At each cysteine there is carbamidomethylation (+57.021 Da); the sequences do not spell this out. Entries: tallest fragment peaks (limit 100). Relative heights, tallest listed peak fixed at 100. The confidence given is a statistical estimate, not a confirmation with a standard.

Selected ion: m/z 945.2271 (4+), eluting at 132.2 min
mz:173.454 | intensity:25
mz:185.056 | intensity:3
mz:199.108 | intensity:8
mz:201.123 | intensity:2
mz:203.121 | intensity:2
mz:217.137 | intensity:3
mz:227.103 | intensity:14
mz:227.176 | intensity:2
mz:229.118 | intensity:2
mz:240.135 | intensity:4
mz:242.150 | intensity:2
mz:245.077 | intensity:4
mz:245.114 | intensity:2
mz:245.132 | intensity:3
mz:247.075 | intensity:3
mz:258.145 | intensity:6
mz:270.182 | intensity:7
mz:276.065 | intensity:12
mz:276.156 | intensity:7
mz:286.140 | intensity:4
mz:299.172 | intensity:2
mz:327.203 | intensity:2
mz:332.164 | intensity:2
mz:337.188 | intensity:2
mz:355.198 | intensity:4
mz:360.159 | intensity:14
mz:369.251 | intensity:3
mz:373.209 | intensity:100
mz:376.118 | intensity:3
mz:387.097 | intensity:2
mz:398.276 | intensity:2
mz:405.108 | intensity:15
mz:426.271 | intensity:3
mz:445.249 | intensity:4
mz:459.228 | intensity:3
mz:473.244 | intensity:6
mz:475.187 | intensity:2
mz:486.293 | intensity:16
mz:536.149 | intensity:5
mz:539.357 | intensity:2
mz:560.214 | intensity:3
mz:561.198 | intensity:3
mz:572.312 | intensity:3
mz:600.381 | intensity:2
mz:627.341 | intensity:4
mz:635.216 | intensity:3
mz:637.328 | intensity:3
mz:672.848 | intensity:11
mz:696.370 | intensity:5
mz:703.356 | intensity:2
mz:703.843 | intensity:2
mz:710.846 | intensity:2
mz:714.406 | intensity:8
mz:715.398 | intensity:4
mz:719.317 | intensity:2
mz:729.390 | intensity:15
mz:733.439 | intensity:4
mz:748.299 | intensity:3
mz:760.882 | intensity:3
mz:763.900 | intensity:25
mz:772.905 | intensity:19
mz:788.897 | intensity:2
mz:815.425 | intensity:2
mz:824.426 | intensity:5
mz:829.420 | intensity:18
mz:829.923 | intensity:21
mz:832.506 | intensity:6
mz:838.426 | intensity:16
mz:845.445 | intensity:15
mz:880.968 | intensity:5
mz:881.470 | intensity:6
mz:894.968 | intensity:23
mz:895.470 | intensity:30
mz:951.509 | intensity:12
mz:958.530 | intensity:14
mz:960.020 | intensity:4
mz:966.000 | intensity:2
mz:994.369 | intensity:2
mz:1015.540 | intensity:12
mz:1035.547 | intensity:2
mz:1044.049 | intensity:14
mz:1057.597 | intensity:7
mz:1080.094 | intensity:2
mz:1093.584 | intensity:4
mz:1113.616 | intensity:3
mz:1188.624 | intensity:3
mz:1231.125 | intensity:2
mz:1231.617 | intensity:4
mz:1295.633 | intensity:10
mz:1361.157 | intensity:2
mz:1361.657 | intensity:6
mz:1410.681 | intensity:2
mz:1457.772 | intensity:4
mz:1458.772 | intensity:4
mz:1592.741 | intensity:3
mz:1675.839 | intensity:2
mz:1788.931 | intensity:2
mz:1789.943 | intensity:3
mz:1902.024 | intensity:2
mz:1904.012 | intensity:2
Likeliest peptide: VGIVGIGHVGSHCALSMLLQGVCDEMVLMDIIPEK (0.99)
PTMs: only the fixed ones
Formula: C163H273N43O49S5
Calculated monoisotopic mass: 3776.8796 Da
Protein match: L-lactate dehydrogenase (ldh, Q8RED8)
Species: Fusobacterium nucleatum
Order taken from the database: V1-I3, G7-H8, G10-H12, C23-D24, D30-I31, E34-K35
Marked peaks: [(199.11, "PE-CO internal"), (201.12, "LS internal"), (217.14, "ML-CO internal"), (227.10, "PE internal"), (227.18, "LL internal"), (229.12, "DI internal"), (242.15, "LQ internal"), (245.08, "DE internal"), (245.13, "ML internal"), (247.08, "MD internal"), (258.15, "y2-H2O"), (270.18, "b3"), (276.07, "CD internal"), (276.16, "y2"), (299.17, "LQG internal"), (327.20, "GIVG internal"), (332.16, "LSM internal"), (355.20, "y3-H2O"), (360.16, "EMV internal"), (369.25, "b4"), (373.21, "y3"), (376.12, "DEM internal"), (387.10, "CDE-H2O internal"), (398.28, "a5"), (405.11, "CDE internal"), (426.27, "b5"), (445.25, "LSML internal"), (459.23, "VLMD internal"), (473.24, "EMVL internal"), (475.19, "DEMV internal"), (486.29, "y4"), (536.15, "CDEM internal"), (539.36, "b6"), (637.33, "b13(2+)"), (672.85, "b14(2+)"), (696.37, "b21(3+)"), (714.41, "y6"), (729.39, "b15(2+)"), (733.44, "b8"), (763.90, "b16-H2O(2+)"), (772.91, "b16(2+)"), (829.42, "b17-H2O(2+)"), (829.92, "b17-H2O(2+) isotope"), (832.51, "b9"), (838.43, "b17(2+)"), (845.45, "y7"), (894.97, "b18(2+)"), (895.47, "b18(2+) isotope"), (951.51, "b19(2+)"), (958.53, "y8"), (1015.54, "b20(2+)"), (1035.55, "b21-NH3(2+)"), (1044.05, "b21(2+)"), (1057.60, "y9"), (1093.58, "b22(2+)"), (1113.62, "b12"), (1231.13, "b24(2+)"), (1231.62, "b24(2+) isotope"), (1295.63, "b25(2+)"), (1361.16, "b26(2+)"), (1361.66, "b26(2+) isotope"), (1410.68, "b27(2+)"), (1457.77, "b15"), (1458.77, "b15 isotope"), (1592.74, "y13"), (1675.84, "b17"), (1788.93, "b18"), (1789.94, "b18 isotope"), (1902.02, "b19")]

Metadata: The biological source of the sample is Fusobacterium nucleatum subsp. nucleatum ATCC 23726. Sample conditions: strain: ATCC 23726; material: cells; genome: NZ_CP028109.1. Digest: trypsin. Fragment spectra were generated by HCD and measured on Orbitrap Fusion.